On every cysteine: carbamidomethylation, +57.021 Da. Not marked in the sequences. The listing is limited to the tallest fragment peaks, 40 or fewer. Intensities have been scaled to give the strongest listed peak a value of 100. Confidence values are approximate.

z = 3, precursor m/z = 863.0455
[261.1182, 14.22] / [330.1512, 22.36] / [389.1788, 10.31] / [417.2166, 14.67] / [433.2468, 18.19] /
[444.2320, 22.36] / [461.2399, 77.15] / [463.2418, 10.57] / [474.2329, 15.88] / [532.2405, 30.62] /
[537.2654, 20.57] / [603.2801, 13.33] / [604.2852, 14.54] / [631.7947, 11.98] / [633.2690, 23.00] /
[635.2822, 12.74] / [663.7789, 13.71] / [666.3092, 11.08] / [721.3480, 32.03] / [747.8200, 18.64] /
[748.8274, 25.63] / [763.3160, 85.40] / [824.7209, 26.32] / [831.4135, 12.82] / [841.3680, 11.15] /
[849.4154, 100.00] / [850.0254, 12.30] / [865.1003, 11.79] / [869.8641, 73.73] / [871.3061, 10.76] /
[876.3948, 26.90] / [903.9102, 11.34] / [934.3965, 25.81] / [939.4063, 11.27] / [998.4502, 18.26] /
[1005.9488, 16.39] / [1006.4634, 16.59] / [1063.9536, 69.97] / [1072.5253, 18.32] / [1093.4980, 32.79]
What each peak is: b(3)-18 330.1512 | internal PYQ 389.1788 | a(4) 433.2468 | b(4) 461.2399 | y(5) 532.2405 | y(6) 603.2801 | internal PYQPM[Oxidation] 633.2690 | y(12)^2+ 663.7789 | b(6) 721.3480 | y(14)^2+ 747.8200 | y(7) 763.3160 | b(7)-18 831.4135 | b(7) 849.4154 | y(16)^2+ 869.8641 | y(8) 876.3948 | y(19)^2+ 1063.9536 | y(10) 1072.5253 | b(9) 1093.4980
Plausible peptides:
  VM[Oxidation]TIPYQPM[Oxidation]PASS[Phospho]PVICAGGQDR (confidence 75%)
  VM[Oxidation]TIPYQPM[Oxidation]PAS[Phospho]SPVICAGGQDR (confidence 10%)
These differ only in where the modification sits.
Source protein: Poly(rC)-binding protein 1 (PCBP1, Q15365); Organism: Homo sapiens

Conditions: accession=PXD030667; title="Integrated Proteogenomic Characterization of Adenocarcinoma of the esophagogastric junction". Source organism: Homo sapiens. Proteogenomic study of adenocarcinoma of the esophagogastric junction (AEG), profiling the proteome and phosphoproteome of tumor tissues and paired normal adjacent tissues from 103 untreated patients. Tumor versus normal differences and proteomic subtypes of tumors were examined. Enzymatic digestion was performed using trypsin. Data were collected on autoflex.